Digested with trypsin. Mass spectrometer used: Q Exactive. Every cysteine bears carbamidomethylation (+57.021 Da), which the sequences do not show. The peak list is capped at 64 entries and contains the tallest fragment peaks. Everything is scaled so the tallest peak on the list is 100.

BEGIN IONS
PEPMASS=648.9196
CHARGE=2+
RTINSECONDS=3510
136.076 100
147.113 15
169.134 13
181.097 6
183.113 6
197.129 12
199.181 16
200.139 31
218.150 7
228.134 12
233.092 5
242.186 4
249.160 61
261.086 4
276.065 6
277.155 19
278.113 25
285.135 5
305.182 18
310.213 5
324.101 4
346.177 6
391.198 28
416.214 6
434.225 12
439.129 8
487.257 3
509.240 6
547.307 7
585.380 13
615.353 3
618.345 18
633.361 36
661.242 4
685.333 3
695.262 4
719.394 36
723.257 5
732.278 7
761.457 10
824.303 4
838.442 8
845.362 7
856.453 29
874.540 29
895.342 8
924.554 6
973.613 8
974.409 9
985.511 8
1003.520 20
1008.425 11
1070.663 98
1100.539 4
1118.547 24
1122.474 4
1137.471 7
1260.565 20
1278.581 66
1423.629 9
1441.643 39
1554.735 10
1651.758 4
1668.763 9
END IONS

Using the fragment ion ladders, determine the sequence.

The precursor sits at m/z 648.9196 with charge 2+, so the neutral mass is 1295.825 Da.

y fragments, read from the C-terminus, starting with one water and one proton (19.018):
y1 147.113: +128.095 = K
y? 633.361: +486.248 = a stretch that the mass alone does not identify
y? 761.457: +128.096 = K
y? 874.540: +113.083 = L/I
y? 973.613: +99.073 = V
y? 1070.663: +97.050 = P
Mass difference, last y ion to MH+: 226.17 = maybe L/I + L/I

From these steps alone: [226.17]PVLK[486.248]K. Read L as L or I.

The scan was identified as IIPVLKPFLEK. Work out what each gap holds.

- II: calculated 226.168, observed 226.17
- PFLE: calculated 486.248, observed 486.248
Calculated mass 1295.822 Da; observed 1295.825 Da.

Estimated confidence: confident
Matched peaks: y1 147.11, a2 199.18, internal-IPV 310.21, internal-PFLE 487.26, y5-H2O 615.35, y5 633.36, y6 761.46, y7 874.54, y8 973.61, y9 1070.66
Further peaks fit a co-eluting peptide: IYNLYCDFHTAIESAK (3+), giving y2 218.15, b2 277.16, y3 305.18, b3 391.20, y4 434.23, y5 547.31, y6 618.35, y7 719.39, y8 856.45, y9 1003.52, y10 1118.55, y11 1278.58, y12 1441.64, y13 1554.74, y14 1668.76